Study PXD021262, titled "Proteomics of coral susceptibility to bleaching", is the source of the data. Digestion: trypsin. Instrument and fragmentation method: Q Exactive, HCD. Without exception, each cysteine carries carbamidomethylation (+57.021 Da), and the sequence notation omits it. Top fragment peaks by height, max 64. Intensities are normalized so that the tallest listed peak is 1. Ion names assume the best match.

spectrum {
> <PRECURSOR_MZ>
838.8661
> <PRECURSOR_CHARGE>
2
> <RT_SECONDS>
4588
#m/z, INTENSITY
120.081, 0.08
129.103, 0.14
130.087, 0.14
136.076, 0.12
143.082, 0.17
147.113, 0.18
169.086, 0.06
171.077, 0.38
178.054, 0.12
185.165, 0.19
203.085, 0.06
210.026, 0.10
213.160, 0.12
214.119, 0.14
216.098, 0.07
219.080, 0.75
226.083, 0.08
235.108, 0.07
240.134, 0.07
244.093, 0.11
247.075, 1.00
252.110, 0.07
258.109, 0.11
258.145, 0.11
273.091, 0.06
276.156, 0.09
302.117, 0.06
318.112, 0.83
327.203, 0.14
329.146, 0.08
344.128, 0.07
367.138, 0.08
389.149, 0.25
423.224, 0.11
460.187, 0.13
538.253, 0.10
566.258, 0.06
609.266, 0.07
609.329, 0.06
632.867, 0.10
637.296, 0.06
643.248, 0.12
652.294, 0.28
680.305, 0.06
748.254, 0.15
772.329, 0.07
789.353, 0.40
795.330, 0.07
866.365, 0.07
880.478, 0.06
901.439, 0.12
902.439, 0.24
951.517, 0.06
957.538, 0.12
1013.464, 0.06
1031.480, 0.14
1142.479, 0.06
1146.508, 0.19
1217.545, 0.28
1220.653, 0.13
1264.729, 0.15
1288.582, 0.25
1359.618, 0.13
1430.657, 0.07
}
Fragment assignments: 147.113 [y1+] | 276.156 [y2+] | 423.224 [y3+] | 538.253 [y4+] | 652.294 [y5+] | 789.353 [y6+] | 902.439 [y7+] | 1031.480 [y8+] | 1146.508 [y9+] | 1217.545 [y10+] | 1288.582 [y11+] | 1359.618 [y12+] | 1430.657 [y13+] | 247.075 [b2+] | 318.112 [b3+] | 389.149 [b4+] | 460.187 [b5+] | 129.103 [y1-H2O+] | 130.087 [y1-NH3+] | 258.145 [y2-H2O+] | 772.329 [y6-NH3+] | 1013.464 [y8-H2O+] | 219.080 [a2+] | 143.082 [int. AA] | 203.085 [int. MA] | 214.119 [int. AAA] | 252.110 [int. HN] | 258.109 [int. AAD] | 329.146 [int. AAAD] | 367.138 [int. HND] | 120.081 [F immonium]
Proposed peptide: DMAAAADELHNDFEK
Estimated confidence: 99%
Modifications: none
Matched intensity: 67%
Bonds covered: 13 of 14
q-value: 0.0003
Observed mass: 1675.718 Da
Order not shown by the fragments: D1-M2
Likely co-fragmented peptide: IVNEPTAASLAYGLEK (2+), giving 213.160 [b2+] | 327.203 [b3+] | 609.329 [y5+] | 880.478 [y8+] | 951.517 [y9+] | 1220.653 [y12+]